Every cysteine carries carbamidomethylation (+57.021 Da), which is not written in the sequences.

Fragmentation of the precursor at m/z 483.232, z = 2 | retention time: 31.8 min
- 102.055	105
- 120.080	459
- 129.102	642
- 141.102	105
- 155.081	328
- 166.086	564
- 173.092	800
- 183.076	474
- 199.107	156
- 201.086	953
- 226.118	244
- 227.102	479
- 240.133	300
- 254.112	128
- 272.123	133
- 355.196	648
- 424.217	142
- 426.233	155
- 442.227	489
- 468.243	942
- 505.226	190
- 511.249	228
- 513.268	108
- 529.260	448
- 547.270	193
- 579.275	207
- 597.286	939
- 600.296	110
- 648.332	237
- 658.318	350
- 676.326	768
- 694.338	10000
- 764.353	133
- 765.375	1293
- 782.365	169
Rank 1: EAAPEKSSF [99%]
Mods: none | Chemical formula: C42H64N10O16 | Theoretical neutral mass: 964.4502 Da | Bonds covered: 5 of 8 | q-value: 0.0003 | Protein: Zinc finger and BTB domain-containing protein 5 (ZBTB5, O15062) | Location: 302-310 | Measured neutral mass: 964.449 Da | Order not fixed by the main ion series: E1-A2, K6-S8
Annotated peaks: 102.06: a1, 120.08: immonium F, 166.09: y1, 173.09: a2, 183.08: b2-H2O, 199.11: int(PE-CO), 201.09: b2, 227.10: int(PE), 240.13: int(AAP), 254.11: b3-H2O, 272.12: b3, 355.20: int(PEK), 426.23: int(APEK), 442.23: int(PEKS), 468.24: y4, 529.26: int(PEKSS), 579.28: y5-H2O, 597.29: y5, 676.33: y6-H2O, 694.34: y6, 765.38: y7, 782.37: b8-H2O

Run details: PMA-differentiated THP-1 cells infected with BCG-GFP; lysis, immunoprecipitation with W6/32 (HLA class I), acid elution, RP-HPLC cleanup into two pooled fractions (odd/even); nanoLC-MS/MS on Orbitrap Fusion Lumos, HCD, searched with no enzyme specificity. The sample: organism: Homo sapiens infected with Mycobacterium bovis BCG; strain: THP-1; material: macrophage-like cells (PMA-differentiated); treatment: infection with BCG-GFP; extract: HLA class I-bound peptides (W6/32 immunoprecipitation); fraction: pooled odd HPLC fractions. No digest: the peptides were measured without adding a protease. Data acquired on Orbitrap Fusion Lumos.